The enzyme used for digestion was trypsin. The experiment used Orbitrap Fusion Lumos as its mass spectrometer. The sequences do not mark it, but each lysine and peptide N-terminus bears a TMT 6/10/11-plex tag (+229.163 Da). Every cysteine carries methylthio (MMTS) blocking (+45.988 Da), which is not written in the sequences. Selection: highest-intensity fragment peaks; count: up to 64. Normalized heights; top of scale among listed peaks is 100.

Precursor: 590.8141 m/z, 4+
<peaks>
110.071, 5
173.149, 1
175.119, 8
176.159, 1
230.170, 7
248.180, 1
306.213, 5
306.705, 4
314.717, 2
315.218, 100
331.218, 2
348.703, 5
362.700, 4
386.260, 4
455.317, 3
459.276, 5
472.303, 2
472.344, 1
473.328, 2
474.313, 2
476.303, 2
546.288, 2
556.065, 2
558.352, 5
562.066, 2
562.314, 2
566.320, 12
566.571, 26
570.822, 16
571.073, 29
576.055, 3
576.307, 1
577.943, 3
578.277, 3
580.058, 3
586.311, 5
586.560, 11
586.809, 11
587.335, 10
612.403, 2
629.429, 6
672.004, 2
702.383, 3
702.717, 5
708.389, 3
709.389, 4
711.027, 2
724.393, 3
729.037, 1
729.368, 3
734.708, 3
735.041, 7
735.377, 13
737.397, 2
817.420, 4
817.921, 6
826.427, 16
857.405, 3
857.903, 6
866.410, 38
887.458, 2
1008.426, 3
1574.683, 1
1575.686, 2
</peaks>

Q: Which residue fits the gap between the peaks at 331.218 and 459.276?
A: Gap 128.058: glutamine (Q), residue mass 128.059.

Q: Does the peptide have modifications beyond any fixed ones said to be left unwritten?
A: Yes (phosphorylation on Y6).

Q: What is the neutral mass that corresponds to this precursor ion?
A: The neutral mass is 2359.227 Da, from (m/z − 1.00728) × 4.

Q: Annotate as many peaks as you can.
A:
175.119  y(1) +R
629.429  y(3) +PK
315.218  y(3) 2+
737.397  y(7) 2+
546.288  y(8) 3+ +Y
331.218  b(1) +T
459.276  b(2) +Q
587.335  b(3) +Q
724.393  b(4) +H
362.700  b(4) 2+
887.458  b(5) +Y
866.410  b(9) 2+
577.943  b(9) 3+
612.403  y(3)-NH3
306.705  y(3)-NH3 2+
857.405  b(9)-H2O 2+
857.903  b(9)-NH3 2+
566.320  p-H3PO4 4+
586.311  p-H2O 4+
586.560  p-NH3 4+
455.317  PK internal
110.071  imm. H
230.170  tag ion
566.571  p-H3PO4 4+ 13C
578.277  b(9) 3+ 13C
586.809  p-NH3 4+ 13C

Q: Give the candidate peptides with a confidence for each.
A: TQQHYY[+79.9663]EKDPKR (confidence 0.95)

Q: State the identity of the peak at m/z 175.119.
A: The ion observed at m/z 175.119 is y(1). It represents the last residue (R), charge 1+.

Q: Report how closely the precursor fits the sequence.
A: Since the calculated m/z is 590.8146, the error works out to -0.9 ppm.

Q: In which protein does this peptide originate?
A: Glycogen phosphorylase, muscle form (Pygm, Q9WUB3), residues 71 to 82; it is shared, with other genes numbering 1.

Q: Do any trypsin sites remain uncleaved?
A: After K8 and K11; 2 in total.